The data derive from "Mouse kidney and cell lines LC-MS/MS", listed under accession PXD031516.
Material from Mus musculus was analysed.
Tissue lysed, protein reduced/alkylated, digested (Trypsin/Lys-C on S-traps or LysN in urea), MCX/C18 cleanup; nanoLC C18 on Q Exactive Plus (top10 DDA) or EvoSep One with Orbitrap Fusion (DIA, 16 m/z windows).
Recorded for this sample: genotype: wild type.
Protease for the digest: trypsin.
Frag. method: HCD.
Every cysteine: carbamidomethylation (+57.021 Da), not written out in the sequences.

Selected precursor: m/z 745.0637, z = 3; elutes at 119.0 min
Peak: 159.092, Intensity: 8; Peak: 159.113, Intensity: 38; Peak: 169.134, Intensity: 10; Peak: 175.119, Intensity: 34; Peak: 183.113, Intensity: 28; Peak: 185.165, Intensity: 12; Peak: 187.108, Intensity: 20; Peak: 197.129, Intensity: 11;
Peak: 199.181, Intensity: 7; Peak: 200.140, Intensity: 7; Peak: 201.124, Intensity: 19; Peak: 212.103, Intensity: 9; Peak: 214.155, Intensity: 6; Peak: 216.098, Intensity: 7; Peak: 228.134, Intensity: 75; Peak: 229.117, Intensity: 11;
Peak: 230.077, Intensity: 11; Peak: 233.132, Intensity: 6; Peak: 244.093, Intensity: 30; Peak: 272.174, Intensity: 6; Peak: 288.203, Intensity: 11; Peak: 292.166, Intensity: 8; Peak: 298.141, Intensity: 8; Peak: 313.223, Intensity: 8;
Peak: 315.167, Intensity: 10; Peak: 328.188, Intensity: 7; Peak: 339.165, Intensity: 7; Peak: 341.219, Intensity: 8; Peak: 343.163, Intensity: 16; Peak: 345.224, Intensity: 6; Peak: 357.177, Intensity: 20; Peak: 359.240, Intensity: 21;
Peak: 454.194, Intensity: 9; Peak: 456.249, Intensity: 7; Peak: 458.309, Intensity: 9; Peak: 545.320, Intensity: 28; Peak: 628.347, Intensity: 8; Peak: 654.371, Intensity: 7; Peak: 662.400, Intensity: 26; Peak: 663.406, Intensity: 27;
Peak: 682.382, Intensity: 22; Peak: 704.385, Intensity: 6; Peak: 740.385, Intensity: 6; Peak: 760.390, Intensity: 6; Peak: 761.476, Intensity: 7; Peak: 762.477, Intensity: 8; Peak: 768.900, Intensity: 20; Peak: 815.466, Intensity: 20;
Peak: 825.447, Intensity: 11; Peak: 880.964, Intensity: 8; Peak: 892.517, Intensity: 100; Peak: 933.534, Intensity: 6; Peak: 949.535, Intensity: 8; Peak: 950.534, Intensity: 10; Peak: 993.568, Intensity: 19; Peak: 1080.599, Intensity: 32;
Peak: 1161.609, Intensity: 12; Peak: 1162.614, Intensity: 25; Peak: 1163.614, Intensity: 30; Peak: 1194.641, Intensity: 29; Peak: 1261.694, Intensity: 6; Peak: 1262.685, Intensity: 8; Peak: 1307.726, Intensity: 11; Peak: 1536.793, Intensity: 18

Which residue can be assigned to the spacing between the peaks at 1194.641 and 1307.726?
The gap equals 113.085 and corresponds to leucine or isoleucine (L/I), which has a residue mass of 113.084.

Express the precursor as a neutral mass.
The expression (m/z − 1.00728) × 3 evaluates to 2232.169 Da.

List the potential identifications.
GAVIDQLGGDLNSTPLHWAIR
Reliability: almost certain, 99%

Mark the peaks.
159.092  imm. W
175.119  y1
200.140  a3
201.124  ID-CO internal
216.098  DQ-CO internal
228.134  b3
229.117  ID internal
230.077  GGD internal
244.093  DQ internal
288.203  y2
313.223  a4
315.167  LNS internal
328.188  VID internal
341.219  b4
343.163  DLN internal
357.177  IDQ internal
359.240  y3
456.249  b5
545.320  y4
654.371  y11²⁺
682.382  y5
740.385  y13²⁺
760.390  y14-NH3²⁺
768.900  y14²⁺
825.447  y15²⁺
880.964  y16-NH3²⁺
892.517  y7
993.568  y8
1080.599  y9
1194.641  y10
1307.726  y11
1536.793  y14

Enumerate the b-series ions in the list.
b3, b4 and b5.

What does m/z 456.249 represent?
Ion b5 is the peak at m/z 456.249: the first 5 residues (GAVID), charge 1+.

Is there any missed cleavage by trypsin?
None present.